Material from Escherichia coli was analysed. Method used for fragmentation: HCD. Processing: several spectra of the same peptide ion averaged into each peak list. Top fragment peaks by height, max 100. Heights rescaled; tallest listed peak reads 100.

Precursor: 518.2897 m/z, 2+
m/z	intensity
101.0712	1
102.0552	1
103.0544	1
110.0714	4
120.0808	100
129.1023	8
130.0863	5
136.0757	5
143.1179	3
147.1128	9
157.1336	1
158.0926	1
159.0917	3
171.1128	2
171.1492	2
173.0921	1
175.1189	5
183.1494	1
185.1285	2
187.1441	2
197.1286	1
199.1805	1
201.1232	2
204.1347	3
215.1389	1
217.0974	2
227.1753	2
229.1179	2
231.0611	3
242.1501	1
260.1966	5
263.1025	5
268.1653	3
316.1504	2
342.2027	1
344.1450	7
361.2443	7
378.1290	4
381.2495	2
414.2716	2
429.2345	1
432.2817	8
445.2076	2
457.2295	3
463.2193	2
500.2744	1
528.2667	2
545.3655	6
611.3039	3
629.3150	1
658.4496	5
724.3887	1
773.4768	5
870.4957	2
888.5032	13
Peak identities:
147.11  y1
260.20  y2
361.24  y3
432.28  y4
545.37  y5
658.45  y6
773.48  y7
888.50  y8
263.10  b2
378.13  b3
129.10  y1-18
130.09  y1-17
414.27  y4-18
870.50  y8-18
157.13  int(LA-28)
173.09  int(AT)
185.13  int(LA)
187.14  int(TL-28)
197.13  int(TL-18)
199.18  int(LL-28)
201.12  int(DL-28)
215.14  int(TL)
227.18  int(LL)
229.12  int(DL)
231.06  int(N[+0.9840]D)
342.20  int(DLL)
344.15  int(N[+0.9840]DL)
457.23  int(N[+0.9840]DLL)
120.08  imm F
Putative peptide: FN[+0.9840]DLLATLK
Est. probability: 0.99
PTMs: deamidation on N2; Elemental formula: C48H78N10O15; From protein: Aromatic-amino-acid aminotransferase (tyrB, P04693); Position in protein: 160-168; Stretches of unproven order: none